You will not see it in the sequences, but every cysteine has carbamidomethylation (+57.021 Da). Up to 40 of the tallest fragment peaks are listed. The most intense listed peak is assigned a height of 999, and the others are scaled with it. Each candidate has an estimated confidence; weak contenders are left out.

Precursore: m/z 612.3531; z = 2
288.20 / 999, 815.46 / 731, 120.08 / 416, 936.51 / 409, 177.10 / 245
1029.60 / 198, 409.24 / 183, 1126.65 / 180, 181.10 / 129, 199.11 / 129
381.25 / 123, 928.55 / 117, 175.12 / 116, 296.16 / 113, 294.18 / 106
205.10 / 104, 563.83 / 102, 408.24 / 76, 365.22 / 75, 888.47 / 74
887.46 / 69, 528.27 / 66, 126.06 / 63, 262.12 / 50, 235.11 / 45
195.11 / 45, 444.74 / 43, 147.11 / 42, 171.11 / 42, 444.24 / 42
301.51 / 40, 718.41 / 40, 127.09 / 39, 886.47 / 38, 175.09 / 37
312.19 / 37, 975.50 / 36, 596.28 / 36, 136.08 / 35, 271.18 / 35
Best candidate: PPTLPTTIDIR (very high, 99%)
Modified residues: none | Theoretical neutral mass: 1222.6921 Da | Mass error: -0.4 ppm | Observed mass: 1222.692 Da
Peak annotations: 175.12 (y_1), 288.20 (y_2), 718.41 (y_6), 815.46 (y_7), 408.24 (y_7 2+), 928.55 (y_8), 1029.60 (y_9), 1126.65 (y_10), 563.83 (y_10 2+), 195.11 (b_2), 296.16 (b_3), 409.24 (b_4), 936.51 (b_9), 271.18 (y_2-NH3), 177.10 (b_2-H2O), 381.25 (a_4), 171.11 (internal PT-CO), 181.10 (internal PT-H2O), 199.11 (internal PT), 294.18 (internal PTL-H2O), 312.19 (internal PTL), 528.27 (internal PTTID)

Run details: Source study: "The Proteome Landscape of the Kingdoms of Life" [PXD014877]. The sample: organism: Gallus gallus; fraction: high-pH fraction 7. Digestion was done with trypsin. The measurements used Q Exactive as the mass spectrometer and HCD for fragmentation.